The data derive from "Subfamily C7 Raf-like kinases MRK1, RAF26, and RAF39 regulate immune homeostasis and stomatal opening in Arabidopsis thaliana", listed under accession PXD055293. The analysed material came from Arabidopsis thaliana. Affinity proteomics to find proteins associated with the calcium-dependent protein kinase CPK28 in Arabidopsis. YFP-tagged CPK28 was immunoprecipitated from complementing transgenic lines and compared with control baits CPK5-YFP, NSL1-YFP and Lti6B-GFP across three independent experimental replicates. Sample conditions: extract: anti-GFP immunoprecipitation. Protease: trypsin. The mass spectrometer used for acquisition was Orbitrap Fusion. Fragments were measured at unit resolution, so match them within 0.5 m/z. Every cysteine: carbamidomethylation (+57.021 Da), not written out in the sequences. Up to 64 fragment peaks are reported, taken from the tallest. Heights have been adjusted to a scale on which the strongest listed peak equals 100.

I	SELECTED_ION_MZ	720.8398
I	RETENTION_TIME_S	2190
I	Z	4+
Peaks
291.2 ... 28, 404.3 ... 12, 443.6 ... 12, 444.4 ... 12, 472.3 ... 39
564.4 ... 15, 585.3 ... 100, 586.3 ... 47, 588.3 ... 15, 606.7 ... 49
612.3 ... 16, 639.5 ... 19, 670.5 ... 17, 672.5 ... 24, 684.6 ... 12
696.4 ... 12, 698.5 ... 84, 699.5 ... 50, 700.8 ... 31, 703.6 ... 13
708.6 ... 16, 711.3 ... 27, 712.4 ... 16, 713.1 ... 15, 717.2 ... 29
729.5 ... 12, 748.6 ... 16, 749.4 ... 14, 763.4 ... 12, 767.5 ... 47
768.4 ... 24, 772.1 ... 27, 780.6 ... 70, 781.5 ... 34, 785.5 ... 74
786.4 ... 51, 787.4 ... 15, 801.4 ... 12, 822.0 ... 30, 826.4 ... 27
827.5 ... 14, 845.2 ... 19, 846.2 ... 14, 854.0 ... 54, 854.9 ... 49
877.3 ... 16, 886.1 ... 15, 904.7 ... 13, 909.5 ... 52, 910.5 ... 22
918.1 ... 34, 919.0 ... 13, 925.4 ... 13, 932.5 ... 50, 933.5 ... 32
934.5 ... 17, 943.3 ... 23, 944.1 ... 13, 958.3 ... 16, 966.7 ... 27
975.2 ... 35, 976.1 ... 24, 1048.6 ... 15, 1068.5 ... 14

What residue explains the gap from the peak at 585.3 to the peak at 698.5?
With a residue mass of 113.1, leucine or isoleucine (L/I) matches the gap of 113.2.

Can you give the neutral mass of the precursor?
The expression (m/z − 1.00728) × 4 evaluates to 2879.330 Da.

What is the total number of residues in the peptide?
It has 24 residues.

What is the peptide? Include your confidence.
LRSDILSFNQM(+15.99)SEKFNQDM(+15.99)CLSGK
Chance of being right: 0.99

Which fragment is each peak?
291.2 y3; 404.3 y4; 472.3 b4; 564.4 y5; 585.3 b5; 586.3 b5 13C; 670.5 a6; 672.5 y11^2+; 698.5 b6; 699.5 b6 13C; 711.3 y6; 712.4 y6 13C; 767.5 b7-H2O; 780.6 y13^2+; 785.5 b7; 826.4 y7; 827.5 y7 13C; 854.0 y14^2+; 918.1 y15^2+; 932.5 b8; 933.5 b8 13C; 975.2 y16^2+; 1048.6 y17^2+; 1068.5 y9

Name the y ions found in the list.
y3, y4, y5, y6, y7, y9, y11, y13, y14, y15, y16 and y17.

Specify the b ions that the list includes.
b4, b5, b6, b7 and b8.

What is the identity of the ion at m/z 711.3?
m/z 711.3 represents y6, namely the last 6 residues (MCLSGK), charge 1+.

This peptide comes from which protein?
MACPF domain-containing protein NSL1 (NSL1, Q9SGN6), residues 82 to 105 (not unique: other genes encoding it, 1).